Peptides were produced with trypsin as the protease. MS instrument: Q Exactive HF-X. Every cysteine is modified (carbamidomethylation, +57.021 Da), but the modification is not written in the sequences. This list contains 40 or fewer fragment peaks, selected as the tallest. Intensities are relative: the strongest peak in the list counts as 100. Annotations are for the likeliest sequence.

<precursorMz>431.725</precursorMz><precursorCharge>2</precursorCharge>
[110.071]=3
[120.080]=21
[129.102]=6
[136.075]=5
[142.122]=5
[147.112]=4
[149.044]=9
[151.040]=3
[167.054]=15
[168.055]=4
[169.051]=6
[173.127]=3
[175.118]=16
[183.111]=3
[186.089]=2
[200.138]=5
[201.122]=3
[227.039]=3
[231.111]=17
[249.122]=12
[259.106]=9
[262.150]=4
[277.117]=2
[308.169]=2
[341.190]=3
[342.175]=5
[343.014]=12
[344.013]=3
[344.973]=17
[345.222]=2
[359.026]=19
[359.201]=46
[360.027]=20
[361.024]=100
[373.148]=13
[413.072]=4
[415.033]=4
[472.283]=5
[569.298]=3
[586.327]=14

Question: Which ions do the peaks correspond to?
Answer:
120.08	immonium F
175.12	y1
249.12	a2
259.11	b2-H2O
262.15	y2
277.12	b2
341.19	y3-H2O
342.18	y3-NH3
359.20	y3
373.15	b3-H2O
472.28	y4
569.30	y5-NH3
586.33	y5

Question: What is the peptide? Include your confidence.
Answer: EFNIPSR (confidence 0.99)

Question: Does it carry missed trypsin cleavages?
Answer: It has none.

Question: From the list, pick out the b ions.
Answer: b2.